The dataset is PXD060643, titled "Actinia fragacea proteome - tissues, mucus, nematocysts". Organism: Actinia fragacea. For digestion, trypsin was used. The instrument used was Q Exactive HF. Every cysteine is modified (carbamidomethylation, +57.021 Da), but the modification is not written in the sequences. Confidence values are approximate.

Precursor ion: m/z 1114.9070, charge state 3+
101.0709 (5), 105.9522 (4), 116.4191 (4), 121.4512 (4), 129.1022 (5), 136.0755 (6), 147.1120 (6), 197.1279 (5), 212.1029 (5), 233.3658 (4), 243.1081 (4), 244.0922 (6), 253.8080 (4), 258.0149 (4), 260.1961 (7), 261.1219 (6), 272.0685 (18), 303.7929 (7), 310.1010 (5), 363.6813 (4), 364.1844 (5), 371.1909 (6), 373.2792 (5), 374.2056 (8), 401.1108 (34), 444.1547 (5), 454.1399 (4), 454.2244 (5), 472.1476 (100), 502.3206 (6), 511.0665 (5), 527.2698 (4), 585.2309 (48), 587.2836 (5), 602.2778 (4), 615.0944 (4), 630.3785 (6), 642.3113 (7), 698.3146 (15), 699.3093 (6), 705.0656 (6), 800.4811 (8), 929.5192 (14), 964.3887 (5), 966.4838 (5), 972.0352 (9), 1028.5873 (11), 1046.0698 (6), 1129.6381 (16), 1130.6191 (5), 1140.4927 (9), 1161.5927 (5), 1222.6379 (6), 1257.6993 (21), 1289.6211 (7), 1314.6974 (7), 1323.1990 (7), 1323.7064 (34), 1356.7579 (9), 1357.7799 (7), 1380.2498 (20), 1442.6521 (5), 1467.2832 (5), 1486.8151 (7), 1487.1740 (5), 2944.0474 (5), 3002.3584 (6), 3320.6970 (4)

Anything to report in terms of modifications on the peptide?
Yes, it has cyclisation to pyroglutamate on the N-terminus.

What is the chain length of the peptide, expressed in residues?
A total of 30 residues.

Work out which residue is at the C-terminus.
The residue is lysine (K).

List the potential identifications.
[Gln->pyro-Glu]-QCEALLGQQELFLSKEEVGATVEAVQELIK, probability 99%

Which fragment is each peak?
472.1476 (b4); 585.2309 (b5); 401.1108 (b3); 1257.6993 (y12); 272.0685 (b2); 1129.6381 (y10); 698.3146 (b6); 929.5192 (y8); 1028.5873 (y9); 1356.7579 (y13); 1140.4927 (b10); 972.0352 (y18^2+); 800.4811 (y7); 260.1961 (y2); 1323.1990 (y24^2+); 630.3785 (y5); 502.3206 (y4); 147.1120 (y1); 371.1909 (internal QEL); 444.1547 (a4); 373.2792 (y3); 101.0709 (imm. Q); 129.1022 (y1-H2O); 454.1399 (b4-H2O)

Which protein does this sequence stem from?
Spectrin beta chain (LOC116290061, A0A6P8HCV3, Actinia tenebrosa), residues 1225 to 1254.

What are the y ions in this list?
y1, y2, y3, y4, y5, y7, y8, y9, y10, y12, y13, y18 and y24.